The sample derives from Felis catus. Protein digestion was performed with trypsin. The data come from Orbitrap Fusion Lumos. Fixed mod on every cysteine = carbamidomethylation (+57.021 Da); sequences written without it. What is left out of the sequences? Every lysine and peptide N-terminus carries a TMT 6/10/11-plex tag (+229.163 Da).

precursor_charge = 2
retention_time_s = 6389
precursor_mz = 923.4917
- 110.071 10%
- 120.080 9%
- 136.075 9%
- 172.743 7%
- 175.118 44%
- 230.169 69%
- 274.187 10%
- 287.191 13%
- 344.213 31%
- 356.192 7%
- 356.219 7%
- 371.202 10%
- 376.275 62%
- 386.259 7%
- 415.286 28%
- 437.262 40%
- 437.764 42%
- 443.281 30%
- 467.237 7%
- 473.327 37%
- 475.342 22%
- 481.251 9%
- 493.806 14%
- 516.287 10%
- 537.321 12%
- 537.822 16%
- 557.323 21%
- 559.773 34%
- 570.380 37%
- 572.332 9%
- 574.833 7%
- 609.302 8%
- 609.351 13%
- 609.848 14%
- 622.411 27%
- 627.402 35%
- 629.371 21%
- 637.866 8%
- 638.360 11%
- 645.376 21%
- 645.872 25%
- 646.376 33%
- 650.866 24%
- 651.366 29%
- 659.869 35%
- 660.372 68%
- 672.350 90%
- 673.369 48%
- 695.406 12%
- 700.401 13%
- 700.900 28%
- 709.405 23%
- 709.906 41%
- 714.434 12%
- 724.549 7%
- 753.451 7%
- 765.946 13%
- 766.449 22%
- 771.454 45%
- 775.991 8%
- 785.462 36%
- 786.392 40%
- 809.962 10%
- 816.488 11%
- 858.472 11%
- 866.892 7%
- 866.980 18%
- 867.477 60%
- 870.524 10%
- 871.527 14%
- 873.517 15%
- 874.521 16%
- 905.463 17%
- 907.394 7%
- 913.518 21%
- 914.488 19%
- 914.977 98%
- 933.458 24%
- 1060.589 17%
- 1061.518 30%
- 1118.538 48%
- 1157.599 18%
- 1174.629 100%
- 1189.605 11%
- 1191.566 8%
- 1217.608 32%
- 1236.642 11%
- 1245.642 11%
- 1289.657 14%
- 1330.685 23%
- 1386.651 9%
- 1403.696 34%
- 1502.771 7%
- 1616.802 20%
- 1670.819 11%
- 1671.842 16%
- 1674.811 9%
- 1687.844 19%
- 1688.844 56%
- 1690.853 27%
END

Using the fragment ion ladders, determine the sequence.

The precursor at m/z 923.4917 with charge 2+ has a neutral mass of 1844.969 Da.

y ions: C-terminus first, starting mass water plus a proton (19.018):
y1 175.118: +156.100 = R
y2 274.187: +99.069 = V
y4 516.287: +242.100 = a gap (could be N + Q, in either order)
y5 629.371: +113.084 = L/I
y 785.462: +156.091 = a gap (could be R, or G + V, in either order)
y 913.518: +128.056 = Q
y 1060.589: +147.071 = F
y 1174.629: +114.040 = N
y 1289.657: +115.028 = D
y 1403.696: +114.039 = N
y 1502.771: +99.075 = V
Final y -> MH+: 343.21 = perhaps N, or G + G, after taking off the terminal +229.16

b series read N-terminus first; origin at a proton (1.007):
b1 287.191: +286.184 = G with the terminal +229.16
b2 344.213: +57.022 = G
b3 443.281: +99.068 = V
b4 557.323: +114.042 = N
b5 672.350: +115.027 = D
b6 786.392: +114.042 = N
b7 933.458: +147.066 = F
b8 1061.518: +128.060 = Q
b9 1118.538: +57.020 = G
b10 1217.608: +99.070 = V
b11 1330.685: +113.077 = L/I

These steps get as far as GGVNDNFQGVL{242.100}VR, leaving the gaps open. Each L may be isoleucine.

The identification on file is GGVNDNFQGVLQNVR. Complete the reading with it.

QN accounts for the 242.100 gap (calc. 242.102).
The whole peptide comes to 1844.970 Da, against 1844.969 measured.

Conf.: confident, 99%
Fragment ions:
mz,ion
120.080,immonium F
175.118,y1
230.169,tag ion
274.187,y2
287.191,b1
344.213,b2
356.192,internal LQN
371.202,y3-17
415.286,a3
443.281,b3
516.287,y4
557.323,b4
629.371,y5
672.350,b5
785.462,y7
786.392,b6
905.463,a7
913.518,y8
914.488,parent-18(2+)
914.977,parent-17(2+)
933.458,b7
1060.589,y9
1061.518,b8
1118.538,b9
1157.599,y10-17
1174.629,y10
1217.608,b10
1289.657,y11
1330.685,b11
1403.696,y12
1502.771,y13